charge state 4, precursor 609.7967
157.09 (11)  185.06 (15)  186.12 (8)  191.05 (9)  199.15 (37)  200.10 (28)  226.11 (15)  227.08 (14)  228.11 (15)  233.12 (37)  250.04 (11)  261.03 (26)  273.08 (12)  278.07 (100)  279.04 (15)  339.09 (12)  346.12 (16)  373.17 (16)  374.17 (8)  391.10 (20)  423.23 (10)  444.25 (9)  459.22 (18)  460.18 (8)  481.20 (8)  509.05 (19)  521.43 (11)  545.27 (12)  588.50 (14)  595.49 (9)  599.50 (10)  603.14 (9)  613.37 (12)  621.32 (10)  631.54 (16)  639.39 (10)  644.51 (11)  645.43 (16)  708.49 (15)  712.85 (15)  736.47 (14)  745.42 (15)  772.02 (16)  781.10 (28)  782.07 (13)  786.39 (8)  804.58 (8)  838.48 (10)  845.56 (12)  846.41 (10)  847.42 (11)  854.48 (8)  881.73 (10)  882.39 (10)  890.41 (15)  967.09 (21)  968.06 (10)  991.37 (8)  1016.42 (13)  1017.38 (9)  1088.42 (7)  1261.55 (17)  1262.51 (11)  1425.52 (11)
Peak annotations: [(278.07, "b_2"), (261.03, "b_2-NH3"), (967.09, "y_19^2"), (391.10, "b_3"), (1261.55, "y_13"), (373.17, "y_3"), (631.54, "y_13^2 or b_18^3"), (645.43, "b_12^2"), (226.11, "y_2"), (712.85, "y_14^2"), (588.50, "b_10^2 or y_17^3"), (1016.42, "y_10"), (545.27, "y_5"), (273.08, "y_5^2"), (1262.51, "y_13 isotope"), (847.42, "a_8"), (250.04, "a_2"), (521.43, "y_15^3"), (838.48, "y_16^2"), (621.32, "y_18^3"), (882.39, "y_17^2"), (423.23, "y_7^2"), (1017.38, "y_10 isotope"), (603.14, "y_12^2"), (444.25, "y_4")]
Leading candidate: YNLIAVSNHYGGMGGGHYTAFAK(+8)
Estimated confidence: 0.99
PTMs: a heavy SILAC label on K23
Formula: C104[13C]6H158N28[15N]2O31S
Calculated monoisotopic mass: 2435.1572 Da
Precursor error: +0.2 ppm
Explained intensity: 44%
Cleavages seen: 17 of 22

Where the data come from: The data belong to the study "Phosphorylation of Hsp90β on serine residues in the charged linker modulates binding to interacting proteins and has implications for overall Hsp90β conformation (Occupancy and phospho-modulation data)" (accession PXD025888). Source organism: Homo sapiens. Data were collected on Orbitrap Fusion. MS2 resolution: low (0.5 m/z tolerance).